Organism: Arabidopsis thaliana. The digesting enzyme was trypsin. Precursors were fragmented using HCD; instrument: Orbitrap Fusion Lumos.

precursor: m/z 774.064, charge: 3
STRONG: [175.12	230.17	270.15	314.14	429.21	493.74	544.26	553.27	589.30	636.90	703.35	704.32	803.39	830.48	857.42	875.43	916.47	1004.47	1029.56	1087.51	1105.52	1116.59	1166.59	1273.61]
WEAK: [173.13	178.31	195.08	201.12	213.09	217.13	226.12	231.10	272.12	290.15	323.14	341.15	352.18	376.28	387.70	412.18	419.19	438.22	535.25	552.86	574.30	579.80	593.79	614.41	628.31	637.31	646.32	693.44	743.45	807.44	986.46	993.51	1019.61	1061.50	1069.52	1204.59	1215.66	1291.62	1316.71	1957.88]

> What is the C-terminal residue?
Arginine, i.e. R.

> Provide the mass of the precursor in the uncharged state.
Neutral mass: 2319.170 Da; formula: (m/z − 1.00728) × 3.

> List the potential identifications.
{"(tmt)-TNEEATETVSILVDGLEDR": "99%"}

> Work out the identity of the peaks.
589.30 (y5) | 916.47 (y8) | 803.39 (y7) | 1116.59 (y10) | 1004.47 (b7) | 704.32 (y6) | 703.35 (b4) | 1273.61 (b10-H2O) | 875.43 (b6) | 1087.51 (b8-H2O) | 175.12 (y1) | 230.17 (cleaved tag) | 1105.52 (b8) | 1029.56 (y9) | 857.42 (b6-H2O) | 574.30 (b3) | 290.15 (y2) | 213.09 (internal-TE-H2O) | 173.13 (internal-TV-CO) | 1291.62 (b10) | 1215.66 (y11) | 201.12 (internal-TV) | 231.10 (internal-TE) | 1204.59 (b9) | 419.19 (y3) | 986.46 (b7-H2O) | 272.12 (internal-VDG) | 1316.71 (y12)
Probable second peptide in the scan: (tmt)-AISLESPQTPFDEVGSFLR (3+), giving 614.41 (b4) | 743.45 (b5) | 807.44 (y7) | 830.48 (b6) | 1166.59 (y10)